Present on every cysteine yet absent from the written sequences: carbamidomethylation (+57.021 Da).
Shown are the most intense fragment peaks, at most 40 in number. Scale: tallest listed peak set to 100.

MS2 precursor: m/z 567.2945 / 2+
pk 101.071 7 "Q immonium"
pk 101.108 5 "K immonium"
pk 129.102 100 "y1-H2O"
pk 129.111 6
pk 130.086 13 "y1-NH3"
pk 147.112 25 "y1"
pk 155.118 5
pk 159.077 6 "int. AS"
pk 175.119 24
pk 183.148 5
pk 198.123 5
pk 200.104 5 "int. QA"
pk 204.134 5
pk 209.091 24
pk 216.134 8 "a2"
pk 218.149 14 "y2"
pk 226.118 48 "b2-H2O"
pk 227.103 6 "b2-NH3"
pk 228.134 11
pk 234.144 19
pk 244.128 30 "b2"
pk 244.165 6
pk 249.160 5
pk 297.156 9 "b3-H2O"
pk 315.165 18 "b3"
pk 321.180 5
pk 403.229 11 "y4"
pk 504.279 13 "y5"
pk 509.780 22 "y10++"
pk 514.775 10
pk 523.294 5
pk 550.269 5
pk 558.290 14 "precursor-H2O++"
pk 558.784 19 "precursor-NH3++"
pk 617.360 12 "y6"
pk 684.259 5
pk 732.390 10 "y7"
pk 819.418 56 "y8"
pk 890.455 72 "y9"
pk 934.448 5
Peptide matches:
  DKASDLTGQAK	99%
Mods: none; Molecular formula: C46H80N14O19; Calculated mass: 1132.5724 Da; Precursor error: +1.8 ppm; Intensity explained: 78%; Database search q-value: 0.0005; Residues whose order the peaks leave open: G8-Q9

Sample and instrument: Sample species: Marchantia polymorpha. Experimental condition: run type: fraction series; material: thallus with rhizoids; pooled conditions: Tak-1, Tak-2, Mpfer-1, Mpmri-1; extract: strong cation exchange fractionation; fraction: SCX fraction 5. Enzyme used for proteolysis: trypsin. Tandem mass spectra were obtained on Q Exactive Plus by means of HCD fragmentation.